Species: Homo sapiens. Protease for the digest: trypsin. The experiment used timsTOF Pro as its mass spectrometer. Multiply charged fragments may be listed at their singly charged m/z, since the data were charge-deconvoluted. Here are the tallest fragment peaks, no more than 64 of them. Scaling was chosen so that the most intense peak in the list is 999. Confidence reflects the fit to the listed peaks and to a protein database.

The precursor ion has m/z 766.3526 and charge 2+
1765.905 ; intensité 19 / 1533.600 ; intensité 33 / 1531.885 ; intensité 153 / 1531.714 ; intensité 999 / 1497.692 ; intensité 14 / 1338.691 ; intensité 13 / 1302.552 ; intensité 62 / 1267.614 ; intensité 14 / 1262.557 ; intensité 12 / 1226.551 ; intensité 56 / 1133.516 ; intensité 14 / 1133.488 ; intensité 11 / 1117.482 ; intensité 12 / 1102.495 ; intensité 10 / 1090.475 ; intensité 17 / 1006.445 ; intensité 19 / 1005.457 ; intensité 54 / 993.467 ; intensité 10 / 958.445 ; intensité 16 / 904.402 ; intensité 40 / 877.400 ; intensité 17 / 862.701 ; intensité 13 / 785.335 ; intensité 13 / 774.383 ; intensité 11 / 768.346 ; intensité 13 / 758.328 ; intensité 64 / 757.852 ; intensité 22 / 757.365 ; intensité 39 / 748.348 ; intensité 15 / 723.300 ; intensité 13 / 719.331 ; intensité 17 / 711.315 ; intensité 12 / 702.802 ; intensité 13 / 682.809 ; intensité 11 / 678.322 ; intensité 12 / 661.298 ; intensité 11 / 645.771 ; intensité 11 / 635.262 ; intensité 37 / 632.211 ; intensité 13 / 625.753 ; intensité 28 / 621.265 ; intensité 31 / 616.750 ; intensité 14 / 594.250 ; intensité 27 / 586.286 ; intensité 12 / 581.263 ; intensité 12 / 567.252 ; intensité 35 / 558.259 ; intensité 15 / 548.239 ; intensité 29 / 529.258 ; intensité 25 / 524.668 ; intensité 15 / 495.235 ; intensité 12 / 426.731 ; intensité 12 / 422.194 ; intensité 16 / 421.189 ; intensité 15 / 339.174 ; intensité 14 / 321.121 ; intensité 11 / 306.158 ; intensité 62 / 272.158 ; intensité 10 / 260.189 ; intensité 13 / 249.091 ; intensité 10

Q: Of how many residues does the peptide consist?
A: The peptide is 13 residues long.

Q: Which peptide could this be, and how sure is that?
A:
* KTANDMIHAEN[Deamidated]MR: firm, 99%

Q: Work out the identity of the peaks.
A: 306.158: y2, 421.189: y3, 621.265: y5, 758.328: y6, 1117.482: y9, 1302.552: y11, 661.298: b6, 774.383: b7, 1226.551: b11, 757.365: b7-NH3, 757.852: prec-NH3^2+

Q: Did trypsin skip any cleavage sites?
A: 1, located after K1.

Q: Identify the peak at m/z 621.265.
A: The peak at m/z 621.265 belongs to y5, i.e. the last 5 residues (AENMR), charge 1+.